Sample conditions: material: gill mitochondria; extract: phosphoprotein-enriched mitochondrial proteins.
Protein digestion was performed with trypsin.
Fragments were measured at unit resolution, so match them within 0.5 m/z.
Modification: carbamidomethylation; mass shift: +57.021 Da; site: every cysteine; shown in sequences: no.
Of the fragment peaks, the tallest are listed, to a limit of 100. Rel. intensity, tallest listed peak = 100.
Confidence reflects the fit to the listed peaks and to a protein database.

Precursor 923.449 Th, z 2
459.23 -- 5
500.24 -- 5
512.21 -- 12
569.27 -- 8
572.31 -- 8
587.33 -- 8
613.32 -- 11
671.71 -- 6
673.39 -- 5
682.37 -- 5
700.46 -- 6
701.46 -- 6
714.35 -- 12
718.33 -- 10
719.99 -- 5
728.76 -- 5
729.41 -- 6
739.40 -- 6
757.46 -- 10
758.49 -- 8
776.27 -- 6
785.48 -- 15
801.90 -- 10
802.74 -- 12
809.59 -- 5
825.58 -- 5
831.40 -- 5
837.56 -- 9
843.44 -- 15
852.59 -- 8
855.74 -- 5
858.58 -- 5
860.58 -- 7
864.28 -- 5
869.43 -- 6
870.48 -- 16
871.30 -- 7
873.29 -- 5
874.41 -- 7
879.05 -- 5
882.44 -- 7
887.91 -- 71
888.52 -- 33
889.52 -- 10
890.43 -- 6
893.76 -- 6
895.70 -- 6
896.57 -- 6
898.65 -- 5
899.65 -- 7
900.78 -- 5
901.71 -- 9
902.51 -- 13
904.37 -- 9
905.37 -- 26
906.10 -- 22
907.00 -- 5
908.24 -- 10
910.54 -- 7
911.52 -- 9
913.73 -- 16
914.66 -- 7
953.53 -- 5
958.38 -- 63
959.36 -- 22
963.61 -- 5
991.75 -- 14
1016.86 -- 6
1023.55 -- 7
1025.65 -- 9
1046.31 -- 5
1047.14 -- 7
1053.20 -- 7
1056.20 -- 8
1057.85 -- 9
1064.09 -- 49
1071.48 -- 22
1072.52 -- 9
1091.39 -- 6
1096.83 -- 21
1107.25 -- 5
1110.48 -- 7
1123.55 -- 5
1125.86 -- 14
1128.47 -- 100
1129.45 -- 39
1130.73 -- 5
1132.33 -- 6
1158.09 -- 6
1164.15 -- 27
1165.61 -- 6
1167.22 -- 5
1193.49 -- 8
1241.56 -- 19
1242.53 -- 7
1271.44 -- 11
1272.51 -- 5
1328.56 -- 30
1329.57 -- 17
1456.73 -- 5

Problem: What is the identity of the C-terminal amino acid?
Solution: Arginine, R.

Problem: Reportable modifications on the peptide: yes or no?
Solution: None to report.

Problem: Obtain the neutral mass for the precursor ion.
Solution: It is 1844.883 Da, since (m/z − 1.00728) × 2 gives that value.

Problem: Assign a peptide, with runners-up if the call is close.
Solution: EFLQSLGIDETTSYSR (0.99)

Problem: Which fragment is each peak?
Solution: b4-H2O 500.24; y4 512.21; b5-H2O 587.33; y5 613.32; b6-NH3 701.46; y6 714.35; b6 718.33; b7-H2O 757.46; y14++ 785.48; y7 843.44; b8-H2O 870.48; b8-H2O isotope 871.30; b8 888.52; b8 isotope 889.52; y8 958.38; y8 isotope 959.36; y9 1071.48; y9 isotope 1072.52; y10-H2O 1110.48; y10 1128.47; y10 isotope 1129.45; y11 1241.56; y11 isotope 1242.53; y12 1328.56; y12 isotope 1329.57; y13 1456.73

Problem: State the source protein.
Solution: Uncharacterized protein (A0A8W8J8B7), residues 224 to 239 (shared; other genes: 1).

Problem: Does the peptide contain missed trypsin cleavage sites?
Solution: No missed sites.

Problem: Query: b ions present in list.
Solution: b6 and b8.